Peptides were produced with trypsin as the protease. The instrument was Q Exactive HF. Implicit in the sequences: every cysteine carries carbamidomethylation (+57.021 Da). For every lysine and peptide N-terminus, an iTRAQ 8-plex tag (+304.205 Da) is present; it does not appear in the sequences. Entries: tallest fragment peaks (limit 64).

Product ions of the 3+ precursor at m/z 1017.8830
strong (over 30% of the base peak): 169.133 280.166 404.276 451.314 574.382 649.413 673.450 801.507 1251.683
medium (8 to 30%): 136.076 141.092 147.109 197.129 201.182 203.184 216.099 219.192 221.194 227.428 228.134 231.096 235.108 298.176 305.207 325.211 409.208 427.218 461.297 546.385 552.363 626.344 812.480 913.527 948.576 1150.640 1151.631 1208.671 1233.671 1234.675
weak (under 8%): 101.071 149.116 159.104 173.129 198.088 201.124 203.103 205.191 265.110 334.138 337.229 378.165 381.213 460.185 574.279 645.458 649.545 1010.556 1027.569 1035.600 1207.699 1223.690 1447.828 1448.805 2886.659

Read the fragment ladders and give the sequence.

The precursor at m/z 1017.8830 with charge 3+ has a neutral mass of 3050.627 Da.

y ions read from the C-terminal end; the starting point is water plus a proton (19.018):
y1 451.314: +432.296 = K(+304.21)
y2 552.363: +101.049 = T
y3 649.413: +97.050 = P
y4 812.480: +163.067 = Y
y5 913.527: +101.047 = T
y6 1027.569: +114.042 = N
What remains between the final y ion and the whole peptide (MH+)? 2024.07 = unidentified residues

b series (read from the N-terminus; start 1.007, a proton):
b1 404.276: +403.269 = V with the terminal +304.21
b2 461.297: +57.021 = G
b3 574.382: +113.085 = L/I
b4 673.450: +99.068 = V
b5 801.507: +128.057 = Q
b6 948.576: +147.069 = F
b7 1035.600: +87.024 = S
b8 1150.640: +115.040 = D
b9 1251.683: +101.043 = T

b 1251.683 plus y 1027.569 differs from the neutral mass plus two protons by 773.39 = unidentified residues

These singly charged ions give only part of the sequence: VGLVQFSDT[773.39]NTYPTK. Read L as L or I.

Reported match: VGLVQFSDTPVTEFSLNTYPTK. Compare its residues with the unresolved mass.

773.39 = PVTEFSL (calculated 773.396)
Total: 3050.643 Da calculated, 3050.627 Da from the precursor.

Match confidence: almost certain, 99%
Fragment matches: 451.314 y(1); 552.363 y(2); 649.413 y(3); 325.211 y(3)(2+); 812.480 y(4); 913.527 y(5); 1027.569 y(6); 404.276 b(1); 461.297 b(2); 574.382 b(3); 673.450 b(4); 801.507 b(5); 948.576 b(6); 1035.600 b(7); 1150.640 b(8); 1251.683 b(9); 1233.671 b(9)-18; 546.385 a(3); 645.458 a(4); 1223.690 a(9); 169.133 int. PV-28; 173.129 int. VT-28; 197.129 int. PV; 198.088 int. NT-18; 201.124 int. VT; 203.103 int. TE-28; 216.099 int. NT; 228.134 int. VQ; 231.096 int. TE; 235.108 int. FS; 280.166 int. TPV-18; 298.176 int. TPV; 378.165 int. TEF; 427.218 int. PVTE; 574.279 int. PVTEF; 101.071 imm. Q; 136.076 imm. Y; 1234.675 b(9)-18 iso1